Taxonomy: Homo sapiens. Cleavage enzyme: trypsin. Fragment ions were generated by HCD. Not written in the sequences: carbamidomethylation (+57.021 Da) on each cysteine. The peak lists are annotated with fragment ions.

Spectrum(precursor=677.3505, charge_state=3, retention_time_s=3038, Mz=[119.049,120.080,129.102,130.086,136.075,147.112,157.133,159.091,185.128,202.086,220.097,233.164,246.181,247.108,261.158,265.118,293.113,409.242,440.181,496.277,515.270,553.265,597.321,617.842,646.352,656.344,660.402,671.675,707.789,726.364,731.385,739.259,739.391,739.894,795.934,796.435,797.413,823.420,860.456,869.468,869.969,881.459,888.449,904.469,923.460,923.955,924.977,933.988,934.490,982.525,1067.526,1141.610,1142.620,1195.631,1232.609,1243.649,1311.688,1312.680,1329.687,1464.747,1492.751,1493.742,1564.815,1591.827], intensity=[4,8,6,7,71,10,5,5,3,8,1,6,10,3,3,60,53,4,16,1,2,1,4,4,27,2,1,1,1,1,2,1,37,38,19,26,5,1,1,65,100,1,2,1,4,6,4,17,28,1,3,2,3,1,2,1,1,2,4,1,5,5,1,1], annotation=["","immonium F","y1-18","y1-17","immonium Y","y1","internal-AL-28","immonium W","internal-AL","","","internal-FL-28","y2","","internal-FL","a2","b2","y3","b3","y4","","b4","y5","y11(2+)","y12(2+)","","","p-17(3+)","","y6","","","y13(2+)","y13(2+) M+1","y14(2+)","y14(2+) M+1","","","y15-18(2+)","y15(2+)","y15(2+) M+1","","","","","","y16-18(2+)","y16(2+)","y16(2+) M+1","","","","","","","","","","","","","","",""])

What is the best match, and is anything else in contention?
YEFLWGPRALAETSYVK
Assignment confidence: high
Other possibilities: none

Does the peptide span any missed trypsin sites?
1 missed, following R8.

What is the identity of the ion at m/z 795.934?
The signal at m/z 795.934 corresponds to y14(2+), namely the last 14 residues (LWGPRALAETSYVK), charge 2+.

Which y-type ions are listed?
y1, y2, y3, y4, y5, y6, y11, y12, y13, y14, y15 and y16.